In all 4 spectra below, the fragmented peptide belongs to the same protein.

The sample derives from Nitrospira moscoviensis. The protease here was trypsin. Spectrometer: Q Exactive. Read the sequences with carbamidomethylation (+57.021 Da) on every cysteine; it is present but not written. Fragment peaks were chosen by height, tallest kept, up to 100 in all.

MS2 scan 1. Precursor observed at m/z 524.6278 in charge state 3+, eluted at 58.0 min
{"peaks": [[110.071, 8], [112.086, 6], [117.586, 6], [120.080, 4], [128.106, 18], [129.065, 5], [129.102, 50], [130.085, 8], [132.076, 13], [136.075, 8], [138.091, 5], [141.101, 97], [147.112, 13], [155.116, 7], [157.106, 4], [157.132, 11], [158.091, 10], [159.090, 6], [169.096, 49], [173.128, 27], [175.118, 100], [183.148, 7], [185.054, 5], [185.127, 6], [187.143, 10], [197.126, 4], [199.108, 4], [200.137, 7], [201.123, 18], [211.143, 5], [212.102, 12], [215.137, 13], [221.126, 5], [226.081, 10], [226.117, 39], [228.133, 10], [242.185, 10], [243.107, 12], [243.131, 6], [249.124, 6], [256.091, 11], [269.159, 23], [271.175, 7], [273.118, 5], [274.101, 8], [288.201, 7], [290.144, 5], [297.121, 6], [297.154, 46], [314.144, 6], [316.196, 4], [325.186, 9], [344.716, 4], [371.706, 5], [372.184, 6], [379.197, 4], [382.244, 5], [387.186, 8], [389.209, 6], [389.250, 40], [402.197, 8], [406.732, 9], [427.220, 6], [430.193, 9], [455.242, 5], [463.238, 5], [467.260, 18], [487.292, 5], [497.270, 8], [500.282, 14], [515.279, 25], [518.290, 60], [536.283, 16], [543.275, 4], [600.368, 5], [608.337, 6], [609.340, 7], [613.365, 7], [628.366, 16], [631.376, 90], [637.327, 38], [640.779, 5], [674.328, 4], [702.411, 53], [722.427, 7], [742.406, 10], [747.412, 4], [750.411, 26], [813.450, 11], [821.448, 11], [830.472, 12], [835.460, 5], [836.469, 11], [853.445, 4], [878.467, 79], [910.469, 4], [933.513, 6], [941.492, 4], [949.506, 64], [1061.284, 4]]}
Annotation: 112.086: imm(R-NH3), 157.106: y1-H2O, 158.091: y1-NH3, 175.118: y1, 242.185: b2, 256.091: int DSA-H2O, 271.175: y2-NH3, 274.101: int DSA, 288.201: y2, 314.144: int NQA, 316.196: y5++, 371.706: b7++, 387.186: int DSAI, 389.250: y3, 402.197: int KDSA, 406.732: y7-H2O++, 427.220: b4-NH3, 497.270: b5-H2O, 500.282: y4-H2O, 515.279: b5, 518.290: y4, 600.368: a6, 608.337: y11++, 613.365: y5-H2O, 628.366: b6, 631.376: y5, 702.411: y6, 742.406: b7, 813.450: y7-NH3, 830.472: y7, 853.445: b8-NH3, 941.492: b9
Assignment: IKDSAINQALETIR
Match probability: 0.99

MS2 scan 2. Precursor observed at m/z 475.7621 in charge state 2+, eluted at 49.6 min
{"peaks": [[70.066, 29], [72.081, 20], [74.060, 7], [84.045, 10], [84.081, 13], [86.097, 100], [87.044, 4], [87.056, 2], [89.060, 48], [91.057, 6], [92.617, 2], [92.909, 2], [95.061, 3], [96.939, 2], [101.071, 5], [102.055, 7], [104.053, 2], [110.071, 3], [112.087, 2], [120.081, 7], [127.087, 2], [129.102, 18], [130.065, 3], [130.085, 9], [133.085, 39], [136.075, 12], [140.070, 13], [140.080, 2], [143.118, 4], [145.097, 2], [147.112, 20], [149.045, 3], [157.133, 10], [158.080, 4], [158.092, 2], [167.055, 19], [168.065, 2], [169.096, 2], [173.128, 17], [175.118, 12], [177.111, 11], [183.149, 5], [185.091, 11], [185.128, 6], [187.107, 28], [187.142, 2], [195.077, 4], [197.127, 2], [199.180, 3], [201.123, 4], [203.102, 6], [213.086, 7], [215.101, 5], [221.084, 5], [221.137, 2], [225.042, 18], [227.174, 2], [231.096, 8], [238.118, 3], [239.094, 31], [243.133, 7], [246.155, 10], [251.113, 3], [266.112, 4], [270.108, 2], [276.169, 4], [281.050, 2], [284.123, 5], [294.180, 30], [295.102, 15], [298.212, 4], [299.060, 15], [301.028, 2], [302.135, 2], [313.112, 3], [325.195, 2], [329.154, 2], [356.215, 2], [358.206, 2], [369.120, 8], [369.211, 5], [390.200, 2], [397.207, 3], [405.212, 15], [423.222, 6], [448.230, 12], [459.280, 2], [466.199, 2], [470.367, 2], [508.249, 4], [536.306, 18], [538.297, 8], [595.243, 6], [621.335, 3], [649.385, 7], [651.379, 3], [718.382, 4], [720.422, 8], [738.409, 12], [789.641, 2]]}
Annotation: 74.060: imm(T), 84.045: imm(E-H2O), 84.081: imm(K-NH3), 86.097: imm(L/I), 102.055: a1, 120.081: imm(F), 129.102: y1-H2O, 130.085: y1-NH3, 147.112: y1, 203.102: a2, 213.086: b2-H2O, 231.096: b2, 276.169: y2-H2O, 284.123: b3-H2O, 294.180: y2, 298.212: int ALL, 302.135: b3, 325.195: y5++, 356.215: int LLE, 390.200: int LEF, 397.207: b4-H2O, 405.212: y3-H2O, 423.222: y3, 536.306: y4, 649.385: y5, 720.422: y6
Assignment: ETALLEFK
Match probability: 0.99

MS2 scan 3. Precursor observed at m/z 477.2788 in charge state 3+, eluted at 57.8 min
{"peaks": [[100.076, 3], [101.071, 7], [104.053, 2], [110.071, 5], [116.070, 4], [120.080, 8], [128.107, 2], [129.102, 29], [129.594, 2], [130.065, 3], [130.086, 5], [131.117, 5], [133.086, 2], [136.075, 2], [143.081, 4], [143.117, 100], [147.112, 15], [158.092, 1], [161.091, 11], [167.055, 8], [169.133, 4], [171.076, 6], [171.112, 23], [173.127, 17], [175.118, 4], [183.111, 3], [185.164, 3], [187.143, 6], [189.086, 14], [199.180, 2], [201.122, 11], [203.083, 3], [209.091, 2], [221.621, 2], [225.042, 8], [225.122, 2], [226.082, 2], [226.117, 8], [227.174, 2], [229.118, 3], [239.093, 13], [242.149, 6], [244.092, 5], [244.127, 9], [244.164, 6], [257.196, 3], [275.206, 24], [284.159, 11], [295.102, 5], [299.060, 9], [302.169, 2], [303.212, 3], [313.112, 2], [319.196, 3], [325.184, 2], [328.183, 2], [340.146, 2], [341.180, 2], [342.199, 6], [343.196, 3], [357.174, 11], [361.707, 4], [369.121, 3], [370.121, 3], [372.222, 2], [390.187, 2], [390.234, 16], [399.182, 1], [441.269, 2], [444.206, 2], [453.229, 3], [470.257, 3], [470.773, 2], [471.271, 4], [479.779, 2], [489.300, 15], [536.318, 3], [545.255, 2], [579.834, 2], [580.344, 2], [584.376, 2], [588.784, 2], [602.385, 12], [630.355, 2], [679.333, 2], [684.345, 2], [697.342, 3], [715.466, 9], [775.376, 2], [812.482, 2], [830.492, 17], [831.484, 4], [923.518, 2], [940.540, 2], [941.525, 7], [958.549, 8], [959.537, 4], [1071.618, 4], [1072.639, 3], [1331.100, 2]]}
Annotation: 101.071: imm(Q), 129.102: y1-H2O, 129.594: y2-NH3++, 130.086: y1-NH3, 143.117: a2, 147.112: y1, 161.091: int TS-CO, 171.076: int TS-H2O, 171.112: b2, 173.127: int VT-CO, 183.111: int VT-H2O, 189.086: int TS, 199.180: int LL-CO, 201.122: int VT, 227.174: int LL, 229.118: int DL, 242.149: int LQ, 244.092: int QD, 244.127: int DK, 244.164: a3, 257.196: y2-H2O, 275.206: y2, 284.159: int TSL-H2O, 302.169: int TSL, 328.183: int LVD, 341.180: b4-H2O, 342.199: int DLL, 343.196: int VDK, 357.174: int LQD, 372.222: y3-H2O, 390.234: y3, 441.269: int DLLV, 444.206: int SLQD, 470.257: int LQDL, 470.773: y8-H2O++, 471.271: p-H2O+++, 479.779: y8++, 489.300: y4, 536.318: y9++, 579.834: y10++, 584.376: y5-H2O, 602.385: y5, 630.355: y11++, 697.342: b7-H2O, 715.466: y6, 812.482: y7-H2O, 830.492: y7, 923.518: b9-H2O, 940.540: y8-H2O, 941.525: b9, 958.549: y8
Assignment: AVTSLQDLLVDKK
Match probability: 0.99

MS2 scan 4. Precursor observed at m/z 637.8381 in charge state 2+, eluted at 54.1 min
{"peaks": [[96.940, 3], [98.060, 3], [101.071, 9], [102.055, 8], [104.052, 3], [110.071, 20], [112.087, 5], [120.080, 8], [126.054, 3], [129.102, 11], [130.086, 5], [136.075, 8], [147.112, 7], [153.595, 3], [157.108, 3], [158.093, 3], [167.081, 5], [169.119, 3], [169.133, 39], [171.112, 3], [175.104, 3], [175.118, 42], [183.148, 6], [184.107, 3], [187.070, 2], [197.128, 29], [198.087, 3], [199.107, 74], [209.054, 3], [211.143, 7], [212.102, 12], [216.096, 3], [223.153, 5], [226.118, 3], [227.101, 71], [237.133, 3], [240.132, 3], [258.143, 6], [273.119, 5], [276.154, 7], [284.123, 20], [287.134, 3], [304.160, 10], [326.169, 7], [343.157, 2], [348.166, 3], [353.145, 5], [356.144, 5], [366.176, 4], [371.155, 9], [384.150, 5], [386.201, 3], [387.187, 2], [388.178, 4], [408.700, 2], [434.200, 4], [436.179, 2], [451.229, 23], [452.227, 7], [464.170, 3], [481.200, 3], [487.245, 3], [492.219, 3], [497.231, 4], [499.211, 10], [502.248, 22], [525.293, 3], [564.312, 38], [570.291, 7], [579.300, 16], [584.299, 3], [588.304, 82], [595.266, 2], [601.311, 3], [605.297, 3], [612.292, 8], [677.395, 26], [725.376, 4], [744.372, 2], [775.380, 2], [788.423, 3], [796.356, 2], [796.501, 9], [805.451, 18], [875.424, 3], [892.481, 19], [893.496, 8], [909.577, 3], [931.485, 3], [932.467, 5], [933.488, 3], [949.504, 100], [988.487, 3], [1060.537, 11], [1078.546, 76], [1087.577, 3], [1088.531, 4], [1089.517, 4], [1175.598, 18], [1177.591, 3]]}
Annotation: 101.071: imm(Q), 102.055: imm(E), 112.087: imm(R-NH3), 120.080: imm(F), 157.108: y1-H2O, 158.093: y1-NH3, 169.133: a2, 175.118: y1, 187.070: int EG, 197.128: b2, 198.087: int SQ-H2O, 199.107: int PE-CO, 216.096: int SQ, 227.101: int PE, 273.119: int GSQ, 284.123: int PEG, 287.134: y2-NH3, 304.160: y2, 326.169: b3, 371.155: int PEGS, 386.201: int GSQI, 434.200: y3-NH3, 451.229: y3, 499.211: int PEGSQ, 564.312: y4, 579.300: y10-H2O++, 588.304: y10++, 612.292: int PEGSQI, 677.395: y5, 788.423: y6-NH3, 805.451: y6, 892.481: y7, 949.504: y8, 1060.537: y9-H2O, 1078.546: y9, 1175.598: y10
Assignment: VPEGSQILFER
Match probability: 0.99

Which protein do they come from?
Protein translocase subunit SecD (secD, A0A0K2GGE0).

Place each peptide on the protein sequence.
AVTSLQDLLVDKK (75-87), IKDSAINQALETIR (148-161), ETALLEFK (201-208), VPEGSQILFER (240-250).

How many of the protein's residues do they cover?
Coverage: 46 of 547 residues, 8%.